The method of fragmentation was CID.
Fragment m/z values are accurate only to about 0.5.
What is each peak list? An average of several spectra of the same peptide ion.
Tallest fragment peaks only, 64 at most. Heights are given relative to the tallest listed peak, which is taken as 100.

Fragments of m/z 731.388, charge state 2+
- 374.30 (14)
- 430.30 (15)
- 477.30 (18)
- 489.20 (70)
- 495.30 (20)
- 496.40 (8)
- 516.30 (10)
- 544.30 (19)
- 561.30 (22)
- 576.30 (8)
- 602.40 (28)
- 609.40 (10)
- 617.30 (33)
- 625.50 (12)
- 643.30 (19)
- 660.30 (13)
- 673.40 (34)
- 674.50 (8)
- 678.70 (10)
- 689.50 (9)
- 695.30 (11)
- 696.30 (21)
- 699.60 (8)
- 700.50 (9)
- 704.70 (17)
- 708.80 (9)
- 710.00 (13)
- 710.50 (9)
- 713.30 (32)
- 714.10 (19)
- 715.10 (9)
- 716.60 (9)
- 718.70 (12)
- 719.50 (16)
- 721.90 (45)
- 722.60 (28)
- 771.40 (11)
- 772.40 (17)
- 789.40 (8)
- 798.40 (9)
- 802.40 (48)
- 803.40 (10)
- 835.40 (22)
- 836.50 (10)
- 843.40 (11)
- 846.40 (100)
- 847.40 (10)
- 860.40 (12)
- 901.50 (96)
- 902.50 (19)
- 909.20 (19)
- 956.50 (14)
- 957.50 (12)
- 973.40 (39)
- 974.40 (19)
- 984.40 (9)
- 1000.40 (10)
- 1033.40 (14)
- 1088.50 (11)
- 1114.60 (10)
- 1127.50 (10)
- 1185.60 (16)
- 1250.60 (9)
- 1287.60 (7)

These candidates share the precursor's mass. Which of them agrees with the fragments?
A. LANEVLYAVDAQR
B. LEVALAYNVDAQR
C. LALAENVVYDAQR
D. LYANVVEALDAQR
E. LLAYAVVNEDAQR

Chosen: D (LYANVVEALDAQR).

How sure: 99%
Interpreted peaks: 901.50 -> y8, 489.20 -> y4, 802.40 -> y7, 721.90 -> precursor-H2O++, 973.40 -> b9, 673.40 -> y6, 602.40 -> y5, 561.30 -> b5, 544.30 -> b5-NH3, 643.30 -> b6-NH3, 902.50 -> y8 isotope, 974.40 -> b9 isotope, 772.40 -> b7-NH3, 1185.60 -> y11, 956.50 -> b9-NH3, 374.30 -> y3, 660.30 -> b6, 860.40 -> b8, 843.40 -> b8-NH3, 1088.50 -> b10, 771.40 -> b7-H2O, 1000.40 -> y9, 1114.60 -> y10, 803.40 -> y7 isotope, 789.40 -> b7, 674.50 -> y6 isotope, 1287.60 -> b12